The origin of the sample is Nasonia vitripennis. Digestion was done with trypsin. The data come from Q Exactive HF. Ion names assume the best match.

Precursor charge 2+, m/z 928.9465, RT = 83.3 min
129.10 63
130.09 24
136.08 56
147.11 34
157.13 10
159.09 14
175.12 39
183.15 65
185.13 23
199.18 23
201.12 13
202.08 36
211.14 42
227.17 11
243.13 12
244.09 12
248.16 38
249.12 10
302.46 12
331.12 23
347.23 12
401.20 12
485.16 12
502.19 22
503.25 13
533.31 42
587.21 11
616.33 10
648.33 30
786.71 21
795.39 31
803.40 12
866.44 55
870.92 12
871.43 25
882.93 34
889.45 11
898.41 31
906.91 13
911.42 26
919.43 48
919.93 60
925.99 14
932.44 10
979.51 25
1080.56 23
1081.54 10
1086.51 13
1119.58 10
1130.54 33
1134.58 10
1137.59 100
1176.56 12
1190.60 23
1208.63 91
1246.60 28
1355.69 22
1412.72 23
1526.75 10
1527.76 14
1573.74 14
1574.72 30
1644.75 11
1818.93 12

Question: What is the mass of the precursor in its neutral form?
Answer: Using (m/z − 1.00728) × 2, the mass is 1855.878 Da.

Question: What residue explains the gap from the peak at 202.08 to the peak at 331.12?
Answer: Gap of 129.04 observed, consistent with residue mass 129.04 for glutamate (E).

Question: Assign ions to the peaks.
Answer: 147.11 [y1], 248.16 [y2], 347.23 [y3], 533.31 [y4], 648.33 [y5], 795.39 [y6], 866.44 [y7], 979.51 [y8], 1080.56 [y9], 1137.59 [y10], 1208.63 [y11], 1355.69 [y12], 1412.72 [y13], 1526.75 [y14], 202.08 [b2], 331.12 [b3], 502.19 [b5], 129.10 [y1-18], 130.09 [y1-17], 1119.58 [y10-18], 1190.60 [y11-18], 485.16 [b5-17], 919.93 [precursor-18^2], 157.13 [LA-28 internal], 185.13 [LA internal], 201.12 [VT internal], 244.09 [NE internal], 159.09 [Imm-W], 1527.76 [y14 M+1]

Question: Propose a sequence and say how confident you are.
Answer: SNENGFAGTLAFDWVTK (near certain)

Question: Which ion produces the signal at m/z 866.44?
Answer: Identity of m/z 866.44: y7 - the last 7 residues (AFDWVTK), charge 1+.

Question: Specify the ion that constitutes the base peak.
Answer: m/z 1137.59 is due to y10, that is, the last 10 residues (GTLAFDWVTK), charge 1+.